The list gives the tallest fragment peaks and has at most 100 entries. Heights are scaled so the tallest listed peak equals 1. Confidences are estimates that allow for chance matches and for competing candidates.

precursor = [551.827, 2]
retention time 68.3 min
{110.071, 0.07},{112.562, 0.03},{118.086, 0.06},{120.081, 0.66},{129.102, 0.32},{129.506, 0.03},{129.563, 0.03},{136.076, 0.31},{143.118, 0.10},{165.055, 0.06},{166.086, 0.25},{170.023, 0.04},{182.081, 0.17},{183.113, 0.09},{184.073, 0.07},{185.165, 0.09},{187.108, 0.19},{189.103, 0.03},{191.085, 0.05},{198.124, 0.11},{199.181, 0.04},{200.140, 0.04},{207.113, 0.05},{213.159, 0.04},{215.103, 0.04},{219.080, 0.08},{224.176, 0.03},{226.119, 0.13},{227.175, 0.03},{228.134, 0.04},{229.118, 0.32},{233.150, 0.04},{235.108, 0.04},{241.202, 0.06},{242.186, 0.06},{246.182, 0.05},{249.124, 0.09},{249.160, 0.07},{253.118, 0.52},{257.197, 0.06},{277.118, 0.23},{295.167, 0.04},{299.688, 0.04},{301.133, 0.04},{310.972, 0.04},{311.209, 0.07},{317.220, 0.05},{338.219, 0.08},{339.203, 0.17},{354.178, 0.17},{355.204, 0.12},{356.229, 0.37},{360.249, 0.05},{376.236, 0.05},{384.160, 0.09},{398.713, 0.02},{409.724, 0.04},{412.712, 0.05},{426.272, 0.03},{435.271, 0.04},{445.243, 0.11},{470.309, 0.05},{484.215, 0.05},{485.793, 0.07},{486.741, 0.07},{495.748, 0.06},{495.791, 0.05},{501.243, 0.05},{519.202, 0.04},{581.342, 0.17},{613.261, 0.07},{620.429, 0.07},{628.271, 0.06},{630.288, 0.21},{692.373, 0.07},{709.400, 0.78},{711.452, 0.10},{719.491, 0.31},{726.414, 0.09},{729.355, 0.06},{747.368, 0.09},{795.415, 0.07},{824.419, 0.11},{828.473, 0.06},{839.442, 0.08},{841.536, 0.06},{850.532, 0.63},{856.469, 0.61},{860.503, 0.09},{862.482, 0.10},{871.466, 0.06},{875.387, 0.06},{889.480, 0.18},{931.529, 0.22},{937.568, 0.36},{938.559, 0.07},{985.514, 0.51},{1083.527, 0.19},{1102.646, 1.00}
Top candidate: KKHILVMSF [0.99]
PTMs: none; Intensity explained: 36%; Backbone bonds with an ion: 6 of 8; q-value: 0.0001; Protein match: Serine/threonine-protein kinase RIO3 (RIOK3, O14730); Residues: 353-361; Organism: Homo sapiens
Ion assignments: {"H immonium": 110.071, "F immonium": 120.081, "y1+": 166.086, "y2-H2O+": 235.108, "y2+": 253.118, "b2+": 257.197, "b6++": 360.249, "y3+": 384.160, "b5+": 620.429, "y6+": 709.400, "b6+": 719.491, "b7+": 850.532, "b8+": 937.568, "precursor+": 1102.646}

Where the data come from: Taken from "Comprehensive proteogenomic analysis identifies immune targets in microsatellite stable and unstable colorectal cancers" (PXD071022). The analysed material came from Homo sapiens. Sample conditions: material: primary tumor tissue (colon); clinical group: colorectal adenocarcinoma; extract: HLA class I peptides (W6/32 immunoprecipitation). Digestion protocol: none (no protease). What were the spectra measured on? Orbitrap Ascend.